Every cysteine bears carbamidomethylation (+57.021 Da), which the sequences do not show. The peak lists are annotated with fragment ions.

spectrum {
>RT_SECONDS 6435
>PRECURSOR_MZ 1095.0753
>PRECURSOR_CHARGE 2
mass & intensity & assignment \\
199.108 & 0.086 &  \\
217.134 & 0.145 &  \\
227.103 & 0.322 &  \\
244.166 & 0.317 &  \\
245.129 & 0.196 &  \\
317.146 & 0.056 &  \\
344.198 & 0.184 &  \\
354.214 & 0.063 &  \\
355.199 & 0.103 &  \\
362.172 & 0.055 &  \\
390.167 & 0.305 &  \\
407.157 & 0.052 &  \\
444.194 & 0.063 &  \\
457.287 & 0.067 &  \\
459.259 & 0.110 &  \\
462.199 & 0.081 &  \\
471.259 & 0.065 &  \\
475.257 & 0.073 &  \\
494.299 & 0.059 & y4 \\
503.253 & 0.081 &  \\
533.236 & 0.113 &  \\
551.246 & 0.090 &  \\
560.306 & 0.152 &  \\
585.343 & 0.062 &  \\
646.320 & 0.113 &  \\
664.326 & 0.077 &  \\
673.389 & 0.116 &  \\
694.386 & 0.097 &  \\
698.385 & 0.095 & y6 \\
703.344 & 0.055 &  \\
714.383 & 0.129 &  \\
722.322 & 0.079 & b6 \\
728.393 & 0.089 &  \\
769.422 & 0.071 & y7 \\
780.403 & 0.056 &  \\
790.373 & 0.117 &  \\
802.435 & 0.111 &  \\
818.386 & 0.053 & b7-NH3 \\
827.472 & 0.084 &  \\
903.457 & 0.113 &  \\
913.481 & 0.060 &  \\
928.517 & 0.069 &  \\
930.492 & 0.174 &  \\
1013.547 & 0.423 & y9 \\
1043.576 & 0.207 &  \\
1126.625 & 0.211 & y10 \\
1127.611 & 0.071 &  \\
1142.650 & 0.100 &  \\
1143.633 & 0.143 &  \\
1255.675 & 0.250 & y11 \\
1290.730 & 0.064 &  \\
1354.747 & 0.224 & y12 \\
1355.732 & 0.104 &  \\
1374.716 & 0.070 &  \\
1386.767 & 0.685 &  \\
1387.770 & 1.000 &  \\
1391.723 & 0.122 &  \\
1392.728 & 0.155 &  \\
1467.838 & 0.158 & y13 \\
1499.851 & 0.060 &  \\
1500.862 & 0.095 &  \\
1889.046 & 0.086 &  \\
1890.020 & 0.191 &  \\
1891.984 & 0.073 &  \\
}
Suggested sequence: ALYENMLVELPFAGFFLSK, probability 0.90
Modified residues: none | Monoisotopic mass: 2188.1278 Da | Matched intensity: 18% | Backbone bonds with an ion: 8 of 18 | Taxon: Homo sapiens | Measured neutral mass: 2188.136 Da | Order taken from the database: A1-M6, P11-F12, G14-F15, F16-K19

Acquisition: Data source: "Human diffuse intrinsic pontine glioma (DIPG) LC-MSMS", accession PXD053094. The analysed material came from Homo sapiens. Experimental condition: material: anti-Flag immunoprecipitate from whole-cell lysate; extract: Flag affinity pull-down, SDS-PAGE gel bands. Proteolytic enzyme: trypsin. The spectra come from Q Exactive HF, and fragmentation was by HCD.